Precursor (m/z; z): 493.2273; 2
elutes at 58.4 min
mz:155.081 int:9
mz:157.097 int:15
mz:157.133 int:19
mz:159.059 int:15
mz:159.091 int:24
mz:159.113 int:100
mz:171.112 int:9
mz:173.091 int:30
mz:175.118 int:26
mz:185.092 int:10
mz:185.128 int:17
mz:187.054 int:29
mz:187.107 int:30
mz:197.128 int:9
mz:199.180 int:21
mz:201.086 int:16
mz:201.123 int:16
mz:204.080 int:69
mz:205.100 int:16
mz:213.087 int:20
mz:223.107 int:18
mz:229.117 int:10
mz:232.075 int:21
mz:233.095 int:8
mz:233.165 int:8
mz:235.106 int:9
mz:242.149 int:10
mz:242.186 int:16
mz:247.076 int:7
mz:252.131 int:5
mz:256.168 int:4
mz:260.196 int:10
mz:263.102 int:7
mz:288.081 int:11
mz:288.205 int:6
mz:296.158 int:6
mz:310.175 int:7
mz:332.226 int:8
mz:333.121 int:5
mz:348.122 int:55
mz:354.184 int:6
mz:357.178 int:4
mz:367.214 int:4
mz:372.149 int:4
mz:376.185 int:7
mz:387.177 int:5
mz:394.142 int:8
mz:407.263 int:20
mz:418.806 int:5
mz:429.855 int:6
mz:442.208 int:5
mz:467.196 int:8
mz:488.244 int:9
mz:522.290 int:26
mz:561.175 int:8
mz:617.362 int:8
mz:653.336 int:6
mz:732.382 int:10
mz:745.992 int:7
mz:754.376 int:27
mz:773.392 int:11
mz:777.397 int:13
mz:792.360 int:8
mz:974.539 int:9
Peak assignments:
260.196 y2+
407.263 y3+
522.290 y4+
653.336 y5+
754.376 y6+
232.075 b2+
333.121 b3+
242.186 y2-H2O+
561.175 b5-H2O+
204.080 a2+
348.122 int(TMD)
376.185 int(DFL)
394.142 int(MDF)
Match: C(+57.02)ATMDFLK [secure]
Modifications: carbamidomethylation on C1; Elemental formula: C42H68N10O13S2; Theoretical neutral mass: 984.4409 Da; Cleavages seen: 5 of 7; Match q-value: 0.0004; Precursor neutral mass: 984.440 Da

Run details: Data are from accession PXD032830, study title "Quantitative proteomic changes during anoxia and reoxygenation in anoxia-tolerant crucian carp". The sample: organism: Carassius carassius. Proteins were subjected to digestion with trypsin. Acquisition instrument: Q Exactive.